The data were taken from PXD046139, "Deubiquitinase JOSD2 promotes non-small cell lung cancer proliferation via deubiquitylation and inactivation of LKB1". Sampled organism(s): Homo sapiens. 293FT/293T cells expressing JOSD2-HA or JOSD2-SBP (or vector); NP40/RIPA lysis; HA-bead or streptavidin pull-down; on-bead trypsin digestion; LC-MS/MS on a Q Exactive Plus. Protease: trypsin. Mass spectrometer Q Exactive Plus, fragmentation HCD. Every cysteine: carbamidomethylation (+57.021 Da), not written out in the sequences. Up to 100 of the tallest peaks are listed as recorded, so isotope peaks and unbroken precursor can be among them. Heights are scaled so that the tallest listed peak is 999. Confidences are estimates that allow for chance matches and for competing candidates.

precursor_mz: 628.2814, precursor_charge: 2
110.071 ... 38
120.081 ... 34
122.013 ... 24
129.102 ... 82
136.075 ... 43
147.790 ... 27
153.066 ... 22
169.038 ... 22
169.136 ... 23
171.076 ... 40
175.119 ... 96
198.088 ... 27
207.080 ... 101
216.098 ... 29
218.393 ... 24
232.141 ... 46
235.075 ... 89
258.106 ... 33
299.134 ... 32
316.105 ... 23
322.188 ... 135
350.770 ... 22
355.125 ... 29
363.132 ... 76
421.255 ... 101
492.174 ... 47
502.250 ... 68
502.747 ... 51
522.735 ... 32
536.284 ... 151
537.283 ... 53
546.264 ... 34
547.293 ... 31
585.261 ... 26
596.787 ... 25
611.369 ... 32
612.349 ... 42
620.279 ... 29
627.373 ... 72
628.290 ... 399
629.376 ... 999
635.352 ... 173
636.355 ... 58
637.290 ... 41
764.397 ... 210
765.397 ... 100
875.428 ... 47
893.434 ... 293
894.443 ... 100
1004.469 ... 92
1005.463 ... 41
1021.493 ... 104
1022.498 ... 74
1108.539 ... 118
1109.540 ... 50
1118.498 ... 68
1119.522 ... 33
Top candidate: M[Oxidation]SQEEVN[Deamidated]VFR (99%)
Elemental formula: C52H82N14O20S
Theoretical neutral mass: 1254.5551 Da
Backbone bonds with an ion: 9 of 9
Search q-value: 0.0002
Protein's organism: Homo sapiens
Measured neutral mass: 1254.548 Da
Identified fragments: [(120.081, "imm F"), (171.076, "b2-64"), (175.119, "y1"), (198.088, "int. SQ-18"), (207.080, "a2"), (216.098, "int. SQ"), (235.075, "b2"), (299.134, "b3-64"), (322.188, "y2"), (363.132, "b3"), (421.255, "y3"), (492.174, "b4"), (502.250, "y8-18(2+)"), (502.747, "y8-18(2+) isotope"), (536.284, "y4"), (537.283, "y4 isotope"), (635.352, "y5"), (636.355, "y5 isotope"), (764.397, "y6"), (765.397, "y6 isotope"), (875.428, "y7-18"), (893.434, "y7"), (894.443, "y7 isotope"), (1004.469, "y8-17"), (1021.493, "y8"), (1022.498, "y8 isotope"), (1108.539, "y9"), (1109.540, "y9 isotope")]